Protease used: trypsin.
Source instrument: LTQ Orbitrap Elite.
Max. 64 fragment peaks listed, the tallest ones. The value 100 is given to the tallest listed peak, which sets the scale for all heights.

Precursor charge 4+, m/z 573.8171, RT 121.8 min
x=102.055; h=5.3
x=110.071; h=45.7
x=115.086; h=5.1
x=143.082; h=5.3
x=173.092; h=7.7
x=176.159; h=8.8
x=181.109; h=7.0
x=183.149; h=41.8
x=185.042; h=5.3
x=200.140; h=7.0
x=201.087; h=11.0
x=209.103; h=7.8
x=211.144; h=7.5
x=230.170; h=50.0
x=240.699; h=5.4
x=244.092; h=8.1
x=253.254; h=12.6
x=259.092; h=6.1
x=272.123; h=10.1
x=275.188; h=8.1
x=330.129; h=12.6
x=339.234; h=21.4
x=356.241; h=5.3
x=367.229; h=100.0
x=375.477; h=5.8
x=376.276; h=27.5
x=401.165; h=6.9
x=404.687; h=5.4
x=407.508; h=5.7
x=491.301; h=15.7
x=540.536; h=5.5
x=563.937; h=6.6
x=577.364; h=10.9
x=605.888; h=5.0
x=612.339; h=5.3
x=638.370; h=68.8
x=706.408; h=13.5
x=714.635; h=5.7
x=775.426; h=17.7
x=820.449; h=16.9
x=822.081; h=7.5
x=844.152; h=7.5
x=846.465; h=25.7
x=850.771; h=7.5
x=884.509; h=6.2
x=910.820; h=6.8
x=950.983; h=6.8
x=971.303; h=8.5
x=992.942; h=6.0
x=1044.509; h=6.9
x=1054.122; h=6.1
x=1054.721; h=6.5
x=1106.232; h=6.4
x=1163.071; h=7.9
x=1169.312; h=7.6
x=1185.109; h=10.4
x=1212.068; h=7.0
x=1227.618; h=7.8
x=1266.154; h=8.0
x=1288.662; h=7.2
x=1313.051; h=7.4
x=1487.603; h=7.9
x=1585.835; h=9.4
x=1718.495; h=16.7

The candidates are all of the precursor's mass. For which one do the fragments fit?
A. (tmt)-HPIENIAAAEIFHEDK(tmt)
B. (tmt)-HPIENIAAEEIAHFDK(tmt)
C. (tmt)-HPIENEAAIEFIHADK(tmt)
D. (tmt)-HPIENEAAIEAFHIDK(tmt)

B: (tmt)-HPIENIAAEEIAHFDK(tmt). A count of matched b and y ions gives 7 for A, 10 for B, 6 for C and 6 for D.

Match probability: 0.99
Ion assignments:
- 367.229: b1
- 638.370: y3
- 230.170: whole tag
- 110.071: H immonium
- 183.149: PI-CO internal
- 376.276: y1
- 846.465: y5
- 339.234: a1
- 775.426: y4
- 820.449: b5
- 491.301: y2
- 706.408: b4
- 330.129: AEE internal
- 201.087: AE internal
- 577.364: b3
- 272.123: AAE internal
- 244.092: EN internal
- 209.103: AH internal
- 173.092: AE-CO internal
- 211.144: PI internal
- 1288.662: y9
- 181.109: AH-CO internal
- 401.165: AAEE internal
- 259.092: EE internal
- 102.055: E immonium
- 143.082: AA internal
- 115.086: AA-CO internal